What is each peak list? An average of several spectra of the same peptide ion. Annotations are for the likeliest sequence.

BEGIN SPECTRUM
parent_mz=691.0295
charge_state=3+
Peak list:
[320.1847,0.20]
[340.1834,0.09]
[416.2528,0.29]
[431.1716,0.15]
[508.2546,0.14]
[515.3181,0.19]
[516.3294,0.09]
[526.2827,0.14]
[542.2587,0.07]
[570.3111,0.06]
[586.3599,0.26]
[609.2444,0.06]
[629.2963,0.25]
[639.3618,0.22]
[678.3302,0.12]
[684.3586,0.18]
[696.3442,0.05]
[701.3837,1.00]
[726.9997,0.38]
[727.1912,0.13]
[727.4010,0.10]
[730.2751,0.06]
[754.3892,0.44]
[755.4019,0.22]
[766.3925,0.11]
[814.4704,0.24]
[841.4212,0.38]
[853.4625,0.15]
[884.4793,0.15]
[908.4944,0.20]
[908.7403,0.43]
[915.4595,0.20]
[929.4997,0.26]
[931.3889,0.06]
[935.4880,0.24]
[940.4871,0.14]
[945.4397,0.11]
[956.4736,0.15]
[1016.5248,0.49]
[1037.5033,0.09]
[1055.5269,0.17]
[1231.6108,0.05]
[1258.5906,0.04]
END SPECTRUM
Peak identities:
  340.18 int(PLE)
  416.25 y3
  431.17 int(SDID)
  515.32 y4
  516.33 y4 iso1
  526.28 int(PLESV)
  542.26 b5
  586.36 y5
  629.30 b6
  639.36 int(PLESVI)
  684.36 y6-NH3
  701.38 y6
  814.47 y7
  841.42 b8
  929.50 y8
  956.47 b9
  1016.52 y9
  1037.50 b10-H2O
  1055.53 b10
Proposed sequence: AMPLESVIDVSDIDAVLQR, probability 99%
PTMs: none
Molecular formula: C89H151N23O31S
Calculated mass: 2070.0667 Da
Backbone bonds with an ion: 11 of 18

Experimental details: Organism: Zea mays. Fragmentation mode: CID.